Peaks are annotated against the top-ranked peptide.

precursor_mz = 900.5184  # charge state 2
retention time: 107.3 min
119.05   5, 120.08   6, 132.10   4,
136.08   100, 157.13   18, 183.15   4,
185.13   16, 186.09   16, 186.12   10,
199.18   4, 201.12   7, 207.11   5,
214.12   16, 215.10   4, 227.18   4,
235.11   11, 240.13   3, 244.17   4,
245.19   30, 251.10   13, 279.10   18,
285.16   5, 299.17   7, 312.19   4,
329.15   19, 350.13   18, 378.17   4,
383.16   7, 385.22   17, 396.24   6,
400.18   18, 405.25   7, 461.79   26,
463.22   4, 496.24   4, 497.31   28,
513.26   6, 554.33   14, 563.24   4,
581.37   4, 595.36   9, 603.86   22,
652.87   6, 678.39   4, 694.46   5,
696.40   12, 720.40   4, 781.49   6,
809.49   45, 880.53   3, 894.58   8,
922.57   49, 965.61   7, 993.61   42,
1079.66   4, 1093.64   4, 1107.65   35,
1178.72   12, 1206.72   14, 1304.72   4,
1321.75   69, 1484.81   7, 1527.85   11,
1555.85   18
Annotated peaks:
132.10,y1
245.19,y2
385.22,b3
595.36,b5
696.40,b6
809.49,b7
922.57,b8
461.79,b8++
993.61,b9
497.31,b9++
1107.65,b10
554.33,b10++
1206.72,b11
603.86,b11++
1321.75,b12
1484.81,b13
1555.85,b14
227.18,y2-H2O
678.39,b6-H2O
1304.72,b12-NH3
652.87,b12-NH3++
201.12,a2
781.49,a7
894.58,a8
965.61,a9
1079.66,a10
1178.72,a11
1527.85,a14
157.13,int. LA-CO
185.13,int. LA
186.09,int. AN
186.12,int. NV-CO
207.11,int. YA-CO
214.12,int. NV
215.10,int. VD
235.11,int. YA
251.10,int. DY-CO
279.10,int. DY
285.16,int. ANV
299.17,int. LAN
312.19,int. PLT
329.15,int. NVD
350.13,int. DYA
378.17,int. VDY
400.18,int. ANVD
463.22,int. DYAL
136.08,immonium Y
Sequence: DIRPLTLLANVDYALL 0.99
Modified residues: none
Molecular formula: C83H138N20O24
Precursor mass error: +1.6 ppm
Cleavages seen: 12 of 15
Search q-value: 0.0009
Source protein: Nuclear RNA export factor 2 (nxf2, Q9VV73)
Species: Drosophila melanogaster
Observed mass: 1799.022 Da
Peptide ends: one end was not made by the enzyme
Residues the ladder does not order: D1-R3, P4-L5

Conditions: Organism(s): Drosophila melanogaster. Digestion enzyme: trypsin. Note that the data were acquired on Q Exactive with HCD fragmentation.